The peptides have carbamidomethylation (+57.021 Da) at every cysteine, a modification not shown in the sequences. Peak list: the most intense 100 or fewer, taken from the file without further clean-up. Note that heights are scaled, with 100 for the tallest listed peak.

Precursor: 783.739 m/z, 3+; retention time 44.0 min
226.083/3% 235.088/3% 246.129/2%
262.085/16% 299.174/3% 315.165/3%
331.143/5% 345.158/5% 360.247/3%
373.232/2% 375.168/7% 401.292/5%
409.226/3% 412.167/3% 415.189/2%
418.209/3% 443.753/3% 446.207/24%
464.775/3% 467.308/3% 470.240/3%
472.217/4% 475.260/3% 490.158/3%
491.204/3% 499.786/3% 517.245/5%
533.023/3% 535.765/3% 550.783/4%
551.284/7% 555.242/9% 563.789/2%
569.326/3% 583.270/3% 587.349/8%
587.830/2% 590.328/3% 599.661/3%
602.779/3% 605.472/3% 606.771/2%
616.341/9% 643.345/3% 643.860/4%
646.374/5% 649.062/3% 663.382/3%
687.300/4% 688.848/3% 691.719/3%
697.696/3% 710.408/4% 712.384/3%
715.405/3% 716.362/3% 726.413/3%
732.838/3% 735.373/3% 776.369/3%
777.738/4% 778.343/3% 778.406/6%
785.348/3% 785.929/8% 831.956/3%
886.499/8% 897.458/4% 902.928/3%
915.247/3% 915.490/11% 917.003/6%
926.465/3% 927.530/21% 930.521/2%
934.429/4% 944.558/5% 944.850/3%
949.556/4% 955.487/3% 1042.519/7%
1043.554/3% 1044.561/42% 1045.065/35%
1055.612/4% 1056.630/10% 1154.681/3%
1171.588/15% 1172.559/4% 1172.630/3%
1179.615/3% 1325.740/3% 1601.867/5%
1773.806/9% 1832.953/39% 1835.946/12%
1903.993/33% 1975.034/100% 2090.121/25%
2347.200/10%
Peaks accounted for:
262.09  b2
331.14  internal AAGM
345.16  internal CLA
375.17  b3
418.21  a4
446.21  b4
517.25  b5
616.34  y5
687.30  b7-H2O
777.74  precursor-H2O^3
927.53  y8
1044.56  y19^2
1045.07  y19^2+i
1055.61  y9
1154.68  y10
1832.95  y16
1903.99  y17
1975.03  y18
Peptide: TCLAAGMDDFLVKPLTQEALR
Posterior probability: 0.90
Not ruled out: none
Molecular formula: C102H169N27O32S2
Monoisotopic mass: 2348.1868 Da
Cleavages seen: 8 of 20
Protein: histidine kinase (shkA, A0A0H3C5A3)
Taxon: Caulobacter vibrioides
Observed mass: 2348.195 Da
Order not fixed by the main ion series: T1-C2, G6-L11, P14-T16, Q17-R21

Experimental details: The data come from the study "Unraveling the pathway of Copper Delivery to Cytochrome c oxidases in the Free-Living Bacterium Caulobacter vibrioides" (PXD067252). The sample is from Caulobacter vibrioides NA1000. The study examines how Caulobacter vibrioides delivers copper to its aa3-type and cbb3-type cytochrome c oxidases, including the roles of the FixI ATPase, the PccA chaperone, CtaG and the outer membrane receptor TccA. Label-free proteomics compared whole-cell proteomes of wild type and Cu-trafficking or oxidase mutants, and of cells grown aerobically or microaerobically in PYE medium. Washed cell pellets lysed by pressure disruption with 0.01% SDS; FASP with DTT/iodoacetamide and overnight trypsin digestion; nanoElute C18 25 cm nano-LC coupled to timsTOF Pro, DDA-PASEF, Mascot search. The sample: strain: NA1000; material: whole cells. The protease used was trypsin. For these measurements the instrument was timsTOF Pro.